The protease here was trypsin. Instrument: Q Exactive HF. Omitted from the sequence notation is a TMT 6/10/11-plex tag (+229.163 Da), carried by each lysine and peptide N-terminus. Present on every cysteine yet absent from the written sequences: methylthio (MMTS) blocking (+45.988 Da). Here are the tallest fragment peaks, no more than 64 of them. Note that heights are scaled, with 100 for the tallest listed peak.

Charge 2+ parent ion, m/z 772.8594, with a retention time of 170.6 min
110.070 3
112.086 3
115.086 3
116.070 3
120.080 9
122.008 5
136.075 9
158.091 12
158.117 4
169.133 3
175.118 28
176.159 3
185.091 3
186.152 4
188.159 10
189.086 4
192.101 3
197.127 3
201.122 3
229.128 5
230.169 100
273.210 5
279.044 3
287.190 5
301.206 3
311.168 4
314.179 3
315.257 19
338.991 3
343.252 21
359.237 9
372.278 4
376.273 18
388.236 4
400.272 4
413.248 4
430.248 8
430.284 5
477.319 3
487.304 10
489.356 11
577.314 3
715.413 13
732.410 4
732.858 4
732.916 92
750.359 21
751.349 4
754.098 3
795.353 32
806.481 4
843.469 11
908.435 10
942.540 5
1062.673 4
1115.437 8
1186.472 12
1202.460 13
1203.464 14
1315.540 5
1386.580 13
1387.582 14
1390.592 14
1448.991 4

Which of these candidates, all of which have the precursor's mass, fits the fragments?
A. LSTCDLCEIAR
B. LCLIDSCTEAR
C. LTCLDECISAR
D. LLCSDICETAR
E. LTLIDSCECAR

The answer is A, LSTCDLCEIAR. Tally of matched b and y ions: 10 for A, 3 for B, 3 for C, 3 for D and 3 for E.

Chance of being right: 99%
Annotated peaks:
| m/z | ion |
|---|---|
| 112.09 | immonium R-NH3 |
| 158.09 | y1-NH3 |
| 175.12 | y1 |
| 229.13 | y2-NH3 |
| 230.17 | whole tag |
| 315.26 | a1 |
| 343.25 | b1 |
| 359.24 | y3 |
| 430.28 | b2 |
| 750.36 | y6 |
| 795.35 | b5 |
| 908.44 | b6 |
| 1115.44 | y9 |
| 1186.47 | b8 |
| 1202.46 | y10 |
| 1203.46 | y10 M+1 |